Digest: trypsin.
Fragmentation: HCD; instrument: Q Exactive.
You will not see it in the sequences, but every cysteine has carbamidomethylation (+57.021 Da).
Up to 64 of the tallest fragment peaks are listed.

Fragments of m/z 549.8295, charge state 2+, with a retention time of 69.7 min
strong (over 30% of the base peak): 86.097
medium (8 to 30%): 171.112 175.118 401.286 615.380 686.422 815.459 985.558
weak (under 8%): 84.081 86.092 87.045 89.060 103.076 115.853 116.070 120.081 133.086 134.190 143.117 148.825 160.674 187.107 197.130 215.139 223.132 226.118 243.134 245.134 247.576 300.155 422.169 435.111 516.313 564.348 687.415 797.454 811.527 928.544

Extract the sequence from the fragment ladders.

Neutral mass 1097.644 Da (precursor m/z 549.8295, 2+).

For the y series, read from the C-terminus and start from water plus a proton (19.018):
y1 175.118: +156.100 = R
y3 401.286: +226.168 = possibly L/I + L/I
y4 516.313: +115.027 = D
y5 615.380: +99.067 = V
y6 686.422: +71.042 = A
y7 815.459: +129.037 = E
y8 928.544: +113.085 = L/I
y9 985.558: +57.014 = G
How far from the last y ion to MH+? 113.09 = L/I

Combined: LGLEAVD<226.168>R. These steps give only the mass of each gap. L = Leu or Ile.

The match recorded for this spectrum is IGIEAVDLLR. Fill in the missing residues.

The gap of 226.168 is LL, calculated 226.168.
Peptide mass: 1097.644 Da (calculated).

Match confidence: secure, 99%
Fragment annotation:
m/z 86.097: imm L/I
m/z 143.117: a2
m/z 171.112: b2
m/z 175.118: y1
m/z 215.139: internal IE-CO
m/z 243.134: internal IE
m/z 300.155: internal GIE
m/z 401.286: y3
m/z 516.313: y4
m/z 615.380: y5
m/z 686.422: y6
m/z 797.454: y7-H2O
m/z 815.459: y7
m/z 928.544: y8
m/z 985.558: y9